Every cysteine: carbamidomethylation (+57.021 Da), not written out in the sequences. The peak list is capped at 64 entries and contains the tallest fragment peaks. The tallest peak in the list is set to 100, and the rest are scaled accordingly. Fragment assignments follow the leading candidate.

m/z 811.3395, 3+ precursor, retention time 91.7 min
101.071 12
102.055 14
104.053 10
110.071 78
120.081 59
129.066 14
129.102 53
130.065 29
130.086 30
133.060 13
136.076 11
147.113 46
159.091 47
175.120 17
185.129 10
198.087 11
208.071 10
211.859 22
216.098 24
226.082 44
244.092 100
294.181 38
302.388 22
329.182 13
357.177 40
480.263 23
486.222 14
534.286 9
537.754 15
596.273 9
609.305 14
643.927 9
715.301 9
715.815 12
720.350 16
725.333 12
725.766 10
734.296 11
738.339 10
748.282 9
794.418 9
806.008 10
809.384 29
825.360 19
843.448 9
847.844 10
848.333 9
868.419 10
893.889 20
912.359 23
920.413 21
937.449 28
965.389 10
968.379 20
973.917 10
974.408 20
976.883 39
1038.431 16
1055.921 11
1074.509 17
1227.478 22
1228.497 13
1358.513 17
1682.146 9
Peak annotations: y1 (147.113) | y2 (294.181) | y3 (480.263) | y4 (609.305) | y5 (738.339) | y6 (809.384) | y7 (937.449) | y8 (1074.509) | y8(2+) (537.754) | y13(2+) (825.360) | y14(2+) (893.889) | y15(2+) (973.917) | y16(2+) (1038.431) | b2 (244.092) | b3 (357.177) | b4 (486.222) | b10 (1227.478) | b11 (1358.513) | b12(2+) (748.282) | b14(2+) (847.844) | b15(2+) (912.359) | b16(2+) (976.883) | y1-H2O (129.102) | y1-NH3 (130.086) | y5-H2O (720.350) | y7-NH3 (920.413) | y11-NH3(2+) (715.815) | y15-NH3(2+) (965.389) | b2-H2O (226.082) | a2 (216.098) | a3 (329.182) | imm. Q (101.071) | imm. E (102.055) | imm. M (104.053) | imm. H (110.071) | imm. F (120.081) | imm. W (159.091) | b14(2+) M+1 (848.333) | y15(2+) M+1 (974.408) | b10 M+1 (1228.497)
Peptide call: (fo)-SQLECHSDQNMHQAEEWFK
How sure: 85%
Chemical formula: C102H146N30O36S2
Precursor error: +0.4 ppm
Neutral mass: 2430.997 Da
Residues whose order the peaks leave open: S1-Q2, S7-N10

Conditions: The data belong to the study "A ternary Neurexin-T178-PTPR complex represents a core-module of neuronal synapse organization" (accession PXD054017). Species listed for the study: Mus musculus and Rattus norvegicus. Recorded for this sample: material: brain membrane fraction; treatment: none (input membranes); method: Q Exactive HF-X, HCD top25. Digestion of the proteins employed trypsin. Acquired with HCD fragmentation.